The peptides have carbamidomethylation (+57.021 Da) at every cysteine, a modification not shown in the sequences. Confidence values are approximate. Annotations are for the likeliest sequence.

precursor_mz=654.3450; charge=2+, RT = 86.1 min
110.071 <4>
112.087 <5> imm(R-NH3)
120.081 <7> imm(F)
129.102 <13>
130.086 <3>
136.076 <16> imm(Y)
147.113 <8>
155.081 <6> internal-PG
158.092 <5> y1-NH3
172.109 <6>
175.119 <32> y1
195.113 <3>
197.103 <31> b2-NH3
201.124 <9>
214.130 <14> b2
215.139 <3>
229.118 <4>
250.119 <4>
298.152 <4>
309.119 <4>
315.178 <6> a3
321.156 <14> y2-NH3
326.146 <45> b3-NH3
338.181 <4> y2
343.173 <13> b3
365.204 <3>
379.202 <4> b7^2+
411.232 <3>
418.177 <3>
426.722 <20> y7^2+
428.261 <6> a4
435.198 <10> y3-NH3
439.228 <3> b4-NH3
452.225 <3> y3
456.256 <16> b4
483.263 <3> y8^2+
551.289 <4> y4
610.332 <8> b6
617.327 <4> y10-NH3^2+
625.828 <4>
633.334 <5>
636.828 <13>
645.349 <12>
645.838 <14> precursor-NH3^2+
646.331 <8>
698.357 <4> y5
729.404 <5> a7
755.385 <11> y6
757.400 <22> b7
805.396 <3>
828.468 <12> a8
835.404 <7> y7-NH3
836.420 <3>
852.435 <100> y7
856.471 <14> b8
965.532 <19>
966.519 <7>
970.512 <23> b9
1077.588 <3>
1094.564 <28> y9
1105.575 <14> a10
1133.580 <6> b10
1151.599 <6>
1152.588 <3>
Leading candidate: GRELPGFVNYR
Est. probability: 0.99
Molecular formula: C59H90N18O16
Calculated mass: 1306.6782 Da
Cleavages seen: 9 of 10
Protein: Interferon-induced GTP-binding protein Mx1 (MX1, P20591)
Order not shown by the fragments: G1-R2

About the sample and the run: The sample was obtained from Homo sapiens. Digestion enzyme: trypsin. Which fragmentation method? HCD.